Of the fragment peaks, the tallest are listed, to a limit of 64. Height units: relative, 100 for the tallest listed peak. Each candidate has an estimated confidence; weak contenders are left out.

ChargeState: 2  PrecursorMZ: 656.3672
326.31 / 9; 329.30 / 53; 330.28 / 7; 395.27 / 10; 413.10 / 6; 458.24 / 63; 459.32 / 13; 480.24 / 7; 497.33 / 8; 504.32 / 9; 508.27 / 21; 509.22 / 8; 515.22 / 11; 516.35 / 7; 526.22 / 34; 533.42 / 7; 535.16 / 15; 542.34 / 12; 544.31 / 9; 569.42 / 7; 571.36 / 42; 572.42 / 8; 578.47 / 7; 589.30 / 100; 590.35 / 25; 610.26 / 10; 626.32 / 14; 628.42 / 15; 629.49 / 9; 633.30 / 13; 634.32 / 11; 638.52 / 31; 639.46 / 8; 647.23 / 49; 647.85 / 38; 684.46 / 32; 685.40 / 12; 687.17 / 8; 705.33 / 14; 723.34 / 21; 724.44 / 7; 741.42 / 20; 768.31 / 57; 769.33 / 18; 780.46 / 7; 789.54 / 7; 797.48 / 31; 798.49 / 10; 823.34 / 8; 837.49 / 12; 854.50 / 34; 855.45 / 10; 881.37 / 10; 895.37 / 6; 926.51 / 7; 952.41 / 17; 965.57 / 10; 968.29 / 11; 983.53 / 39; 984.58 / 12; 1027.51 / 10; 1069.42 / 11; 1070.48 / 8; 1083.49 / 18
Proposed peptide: VGQTEIILEPGR (0.99)
PTMs: none | Calculated mass: 1310.7194 Da | Intensity explained: 47% | Cleavages seen: 8 of 11 | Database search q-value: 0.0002 | Order not shown by the fragments: V1-G2, P10-R12
Matched peaks: 329.30 y(3), 458.24 y(4), 459.32 y(4) 13C, 497.33 b(5)-18, 515.22 b(5), 571.36 y(5), 572.42 y(5) 13C, 578.47 y(10)(2+), 610.26 b(6)-18, 628.42 b(6), 647.23 precursor-18(2+), 684.46 y(6), 685.40 y(6) 13C, 723.34 b(7)-18, 741.42 b(7), 780.46 y(7)-17, 797.48 y(7), 798.49 y(7) 13C, 837.49 b(8)-17, 854.50 b(8), 855.45 b(8) 13C, 926.51 y(8), 965.57 b(9)-18, 983.53 b(9), 984.58 b(9) 13C, 1027.51 y(9)

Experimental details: Organisms in this study: Bathymodiolus thermophilus and Bathymodiolus azoricus. Recorded for this sample: material: gill tissue. The digesting enzyme was trypsin. The fragment scans are low resolution (about ±0.5 m/z).